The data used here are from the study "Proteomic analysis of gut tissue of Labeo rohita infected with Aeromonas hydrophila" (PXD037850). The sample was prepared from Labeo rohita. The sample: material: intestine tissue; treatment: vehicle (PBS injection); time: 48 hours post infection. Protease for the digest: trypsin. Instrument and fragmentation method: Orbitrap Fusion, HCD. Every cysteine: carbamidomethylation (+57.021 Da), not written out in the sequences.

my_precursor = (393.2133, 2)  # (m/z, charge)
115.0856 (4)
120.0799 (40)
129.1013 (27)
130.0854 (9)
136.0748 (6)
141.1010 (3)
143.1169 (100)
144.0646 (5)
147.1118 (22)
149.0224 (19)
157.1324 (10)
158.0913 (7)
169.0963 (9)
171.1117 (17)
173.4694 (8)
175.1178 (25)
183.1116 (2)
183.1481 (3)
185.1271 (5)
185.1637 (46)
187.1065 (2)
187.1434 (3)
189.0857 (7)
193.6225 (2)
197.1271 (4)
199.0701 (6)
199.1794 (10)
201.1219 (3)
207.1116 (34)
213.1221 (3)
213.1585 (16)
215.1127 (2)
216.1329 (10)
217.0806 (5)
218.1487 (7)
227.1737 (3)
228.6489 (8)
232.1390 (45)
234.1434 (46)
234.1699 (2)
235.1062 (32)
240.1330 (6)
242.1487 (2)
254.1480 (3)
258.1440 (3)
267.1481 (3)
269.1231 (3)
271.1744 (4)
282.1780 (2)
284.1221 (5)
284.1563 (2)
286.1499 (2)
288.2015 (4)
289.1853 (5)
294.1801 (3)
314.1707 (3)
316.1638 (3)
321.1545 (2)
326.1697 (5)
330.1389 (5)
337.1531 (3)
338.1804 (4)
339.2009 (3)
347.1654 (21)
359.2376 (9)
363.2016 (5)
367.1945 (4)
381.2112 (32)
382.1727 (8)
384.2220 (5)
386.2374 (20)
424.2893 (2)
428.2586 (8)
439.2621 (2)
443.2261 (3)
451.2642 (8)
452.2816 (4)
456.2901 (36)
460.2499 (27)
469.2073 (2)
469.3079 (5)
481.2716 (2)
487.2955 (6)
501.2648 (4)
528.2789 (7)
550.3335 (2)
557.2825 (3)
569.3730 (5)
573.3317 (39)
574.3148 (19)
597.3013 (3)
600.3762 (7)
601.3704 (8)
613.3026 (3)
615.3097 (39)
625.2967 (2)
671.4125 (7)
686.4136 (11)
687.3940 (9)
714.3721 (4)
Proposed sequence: AVSFFSK
Confidence in the match: very strong
PTMs: none | Backbone bonds with an ion: 6 of 6 | Protein: Clathrin heavy chain (ROHU_012175, A0A498LJQ6) | Taxon: Labeo rohita
Ions assigned: 120.0799: immonium F; 129.1013: y1-H2O; 130.0854: y1-NH3; 143.1169: a2; 147.1118: y1; 171.1117: b2; 216.1329: y2-H2O; 234.1434: y2; 240.1330: b3-H2O; 258.1440: b3; 363.2016: y3-H2O; 381.2112: y3; 382.1727: internal-SFF; 469.2073: internal-SFFS; 528.2789: y4; 597.3013: y5-H2O; 615.3097: y5; 714.3721: y6
Looks chimeric with: VLIIDGR/2 at m/z 393.25, with 175.1178: y1; 213.1585: b2; 232.1390: y2; 347.1654: y3; 460.2499: y4; 573.3317: y5; 686.4136: y6